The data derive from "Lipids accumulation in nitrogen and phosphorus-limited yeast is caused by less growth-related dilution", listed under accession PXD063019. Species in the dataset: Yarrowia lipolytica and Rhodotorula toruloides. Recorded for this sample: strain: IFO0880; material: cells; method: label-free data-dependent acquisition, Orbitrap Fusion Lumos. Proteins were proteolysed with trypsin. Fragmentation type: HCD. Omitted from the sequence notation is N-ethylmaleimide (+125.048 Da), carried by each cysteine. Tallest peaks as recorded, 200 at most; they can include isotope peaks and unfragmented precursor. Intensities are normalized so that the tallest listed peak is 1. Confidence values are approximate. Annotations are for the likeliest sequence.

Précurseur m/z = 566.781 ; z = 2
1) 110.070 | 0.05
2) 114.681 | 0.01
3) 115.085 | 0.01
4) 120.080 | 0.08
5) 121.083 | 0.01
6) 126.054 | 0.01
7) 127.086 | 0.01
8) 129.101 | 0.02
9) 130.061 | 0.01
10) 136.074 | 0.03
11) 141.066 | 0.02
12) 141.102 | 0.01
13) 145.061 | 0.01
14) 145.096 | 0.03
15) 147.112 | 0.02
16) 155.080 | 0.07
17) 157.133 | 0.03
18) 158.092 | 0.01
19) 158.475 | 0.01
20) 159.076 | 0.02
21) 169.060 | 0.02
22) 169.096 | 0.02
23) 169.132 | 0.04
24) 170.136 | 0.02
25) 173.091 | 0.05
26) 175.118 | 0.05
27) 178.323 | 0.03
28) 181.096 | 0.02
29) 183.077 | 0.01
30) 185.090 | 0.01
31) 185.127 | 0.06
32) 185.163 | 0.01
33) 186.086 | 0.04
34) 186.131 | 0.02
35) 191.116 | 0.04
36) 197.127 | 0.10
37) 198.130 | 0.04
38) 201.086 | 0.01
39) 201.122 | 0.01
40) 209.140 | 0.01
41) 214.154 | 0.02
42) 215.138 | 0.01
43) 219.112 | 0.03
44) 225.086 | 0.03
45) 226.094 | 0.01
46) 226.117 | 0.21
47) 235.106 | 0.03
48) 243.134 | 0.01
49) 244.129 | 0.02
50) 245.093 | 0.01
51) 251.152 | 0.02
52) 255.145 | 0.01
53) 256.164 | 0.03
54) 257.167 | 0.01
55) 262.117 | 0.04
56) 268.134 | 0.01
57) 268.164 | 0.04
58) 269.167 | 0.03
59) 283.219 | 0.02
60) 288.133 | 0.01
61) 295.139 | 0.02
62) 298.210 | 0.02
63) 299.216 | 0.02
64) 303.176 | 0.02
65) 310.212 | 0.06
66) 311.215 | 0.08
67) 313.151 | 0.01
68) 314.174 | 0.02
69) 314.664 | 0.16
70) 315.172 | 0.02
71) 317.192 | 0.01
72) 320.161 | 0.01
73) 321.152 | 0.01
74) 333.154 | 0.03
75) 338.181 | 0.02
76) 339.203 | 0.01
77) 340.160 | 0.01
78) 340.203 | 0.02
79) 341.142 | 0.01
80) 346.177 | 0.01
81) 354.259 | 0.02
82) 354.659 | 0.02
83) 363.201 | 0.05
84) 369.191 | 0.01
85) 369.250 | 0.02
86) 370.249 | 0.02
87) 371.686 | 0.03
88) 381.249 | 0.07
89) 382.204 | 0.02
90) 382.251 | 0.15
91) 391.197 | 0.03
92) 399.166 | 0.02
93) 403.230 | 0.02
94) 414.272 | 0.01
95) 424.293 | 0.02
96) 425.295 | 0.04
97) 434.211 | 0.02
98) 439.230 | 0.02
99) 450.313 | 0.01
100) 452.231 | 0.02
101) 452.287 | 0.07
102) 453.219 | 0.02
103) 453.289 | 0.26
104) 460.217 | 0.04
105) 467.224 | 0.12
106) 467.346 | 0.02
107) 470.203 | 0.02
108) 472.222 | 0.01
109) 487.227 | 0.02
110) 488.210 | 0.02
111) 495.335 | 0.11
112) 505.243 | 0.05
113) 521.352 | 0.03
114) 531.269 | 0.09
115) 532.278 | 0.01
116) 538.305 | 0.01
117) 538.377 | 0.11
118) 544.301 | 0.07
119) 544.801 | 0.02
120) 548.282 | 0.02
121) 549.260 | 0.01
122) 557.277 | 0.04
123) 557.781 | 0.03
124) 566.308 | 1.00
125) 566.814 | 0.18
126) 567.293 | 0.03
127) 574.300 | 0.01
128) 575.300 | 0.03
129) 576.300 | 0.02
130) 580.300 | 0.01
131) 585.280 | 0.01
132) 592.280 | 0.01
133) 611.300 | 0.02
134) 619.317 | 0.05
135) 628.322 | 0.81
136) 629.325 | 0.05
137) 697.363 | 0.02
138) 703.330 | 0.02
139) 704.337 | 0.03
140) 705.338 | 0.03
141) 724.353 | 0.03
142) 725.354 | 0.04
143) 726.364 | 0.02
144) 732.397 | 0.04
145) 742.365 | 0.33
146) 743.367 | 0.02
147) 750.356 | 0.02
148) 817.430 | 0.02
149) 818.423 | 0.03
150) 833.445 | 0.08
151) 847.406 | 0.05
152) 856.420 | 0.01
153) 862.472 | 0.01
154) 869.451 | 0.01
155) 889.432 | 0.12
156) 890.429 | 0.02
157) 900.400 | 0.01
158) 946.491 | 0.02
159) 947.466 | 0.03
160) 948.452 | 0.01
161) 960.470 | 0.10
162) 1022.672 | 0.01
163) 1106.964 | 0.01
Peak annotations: 628.322: y5, 742.365: y6, 226.117: b3-H2O, 314.664: y5^2+, 889.432: y7, 960.470: y8, 531.269: y4, 120.080: imm F, 155.080: b2-H2O, 505.243: b5, 173.091: b2, 175.118: y1, 629.325: y5 13C, 363.201: a4, 262.117: int. FN, 191.116: int. AF-CO, 145.096: a2, 333.154: int. AFN, 219.112: int. AF, 371.686: y6^2+, 391.197: b4, 487.227: b5-H2O, 244.129: b3, 611.300: y5-NH3, 488.210: b5-NH3, 890.429: y7 13C, 743.367: y6 13C, 303.176: y2, 532.278: y4 13C, 472.222: y8-NH3^2+, 320.161: int. TAF, 158.092: y1-NH3, 121.083: imm F 13C
Peptide call: ATAFNPPMQR
P(correct): 99%
Chemical formula: C49H77N15O14S | Theoretical neutral mass: 1131.5495 Da | Matched intensity: 35% | Bonds covered: 7 of 9 | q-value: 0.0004 | Residues whose order the peaks leave open: A1-T2, P7-M8